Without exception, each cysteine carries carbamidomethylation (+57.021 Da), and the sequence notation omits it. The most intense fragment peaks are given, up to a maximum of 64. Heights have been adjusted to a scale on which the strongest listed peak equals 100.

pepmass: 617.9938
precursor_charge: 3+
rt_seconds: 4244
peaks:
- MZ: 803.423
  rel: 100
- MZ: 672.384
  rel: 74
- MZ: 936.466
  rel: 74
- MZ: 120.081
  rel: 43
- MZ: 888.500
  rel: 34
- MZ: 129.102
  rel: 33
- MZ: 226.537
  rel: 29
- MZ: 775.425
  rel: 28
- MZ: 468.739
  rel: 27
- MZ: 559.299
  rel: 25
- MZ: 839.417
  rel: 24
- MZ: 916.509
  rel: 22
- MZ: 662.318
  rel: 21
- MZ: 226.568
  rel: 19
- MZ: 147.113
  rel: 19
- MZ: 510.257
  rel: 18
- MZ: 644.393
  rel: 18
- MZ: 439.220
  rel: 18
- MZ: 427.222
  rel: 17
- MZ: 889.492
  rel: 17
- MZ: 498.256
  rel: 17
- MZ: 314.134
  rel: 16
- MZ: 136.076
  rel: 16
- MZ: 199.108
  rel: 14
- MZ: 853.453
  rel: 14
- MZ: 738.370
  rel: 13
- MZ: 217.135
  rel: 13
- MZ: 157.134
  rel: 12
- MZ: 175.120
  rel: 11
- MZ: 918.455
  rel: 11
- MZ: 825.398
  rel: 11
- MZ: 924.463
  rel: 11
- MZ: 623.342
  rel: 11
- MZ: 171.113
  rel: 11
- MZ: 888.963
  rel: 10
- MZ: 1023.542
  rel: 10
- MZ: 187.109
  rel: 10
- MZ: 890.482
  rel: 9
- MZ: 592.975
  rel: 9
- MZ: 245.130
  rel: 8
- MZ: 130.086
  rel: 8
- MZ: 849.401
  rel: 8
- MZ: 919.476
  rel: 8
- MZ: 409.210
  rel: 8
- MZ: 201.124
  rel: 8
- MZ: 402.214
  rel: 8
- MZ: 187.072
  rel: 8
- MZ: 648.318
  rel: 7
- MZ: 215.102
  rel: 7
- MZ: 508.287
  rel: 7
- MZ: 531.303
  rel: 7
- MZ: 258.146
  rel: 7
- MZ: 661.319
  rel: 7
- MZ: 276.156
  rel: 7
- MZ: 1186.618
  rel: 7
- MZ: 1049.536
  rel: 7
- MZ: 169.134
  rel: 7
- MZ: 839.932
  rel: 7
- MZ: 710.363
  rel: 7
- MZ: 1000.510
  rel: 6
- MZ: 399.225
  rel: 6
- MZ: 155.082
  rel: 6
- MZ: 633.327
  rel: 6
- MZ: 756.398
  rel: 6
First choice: ARPAYLMLPTDLAYEK
Estimated probability: 0.99
PTMs: none | Formula: C85H134N20O24S | Monoisotopic mass: 1850.9601 Da | Precursor mass error: -0.3 ppm | Share of listed intensity explained: 61% | Bonds covered: 11 of 15 | Protein: Pyruvate decarboxylase (FOMPIDRAFT_1025354, S8DTF3) | Precursor neutral mass: 1850.960 Da
Fragment ions: 147.113 y1, 276.156 y2, 439.220 y3, 510.257 y4, 623.342 y5, 738.370 y6, 839.417 y7, 936.466 y8, 468.739 y8^2, 559.299 b5, 672.384 b6, 803.423 b7, 402.214 b7^2, 916.509 b8, 129.102 y1-H2O, 130.086 y1-NH3, 258.146 y2-H2O, 918.455 y8-H2O, 531.303 a5, 644.393 a6, 775.425 a7, 171.113 internal-PT-CO, 199.108 internal-PT, 314.134 internal-PTD, 427.222 internal-LPTD, 498.256 internal-PTDLA, 661.319 internal-PTDLAY, 136.076 immonium Y

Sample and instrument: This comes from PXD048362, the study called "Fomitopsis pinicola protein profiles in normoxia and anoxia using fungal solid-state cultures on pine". Sample organism: Fomitopsis pinicola. Proteolytic enzyme: trypsin. The spectra were recorded on Orbitrap Exploris 480.